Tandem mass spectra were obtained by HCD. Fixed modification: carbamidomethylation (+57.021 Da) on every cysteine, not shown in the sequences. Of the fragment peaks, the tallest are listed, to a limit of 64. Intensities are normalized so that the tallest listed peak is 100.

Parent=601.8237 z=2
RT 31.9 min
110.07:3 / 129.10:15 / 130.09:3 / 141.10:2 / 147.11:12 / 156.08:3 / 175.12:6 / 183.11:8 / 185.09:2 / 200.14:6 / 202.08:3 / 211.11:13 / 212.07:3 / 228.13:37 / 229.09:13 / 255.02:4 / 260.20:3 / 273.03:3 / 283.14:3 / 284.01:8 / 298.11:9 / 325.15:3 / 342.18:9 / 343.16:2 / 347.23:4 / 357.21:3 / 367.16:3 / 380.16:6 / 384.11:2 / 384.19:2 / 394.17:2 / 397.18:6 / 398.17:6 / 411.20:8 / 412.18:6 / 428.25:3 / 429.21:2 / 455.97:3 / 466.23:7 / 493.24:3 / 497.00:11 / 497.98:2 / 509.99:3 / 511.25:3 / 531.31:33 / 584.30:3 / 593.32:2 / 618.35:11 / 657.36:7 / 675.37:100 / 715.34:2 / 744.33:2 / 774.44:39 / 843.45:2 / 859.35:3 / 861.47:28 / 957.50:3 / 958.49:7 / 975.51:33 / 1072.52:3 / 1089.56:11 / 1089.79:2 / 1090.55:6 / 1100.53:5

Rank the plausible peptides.
1) INNSVGSPSSIK	0.99

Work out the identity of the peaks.
y7 675.37, y8 774.44, b2 228.13, y10 975.51, y5 531.31, y9 861.47, y1-18 129.10, internal NN 229.09, b2-17 211.11, y1 147.11, y6 618.35, b3 342.18, b4-18 411.20, y10-17 958.49, y7-18 657.36, a2 200.14, b4-17 412.18, y3 347.23, y2 260.20, b3-17 325.15, b5-17 511.25, y11-17 1072.52, internal NS 202.08, y10-18 957.50, y1-17 130.09, y9-18 843.45, b4 429.21, internal SP 185.09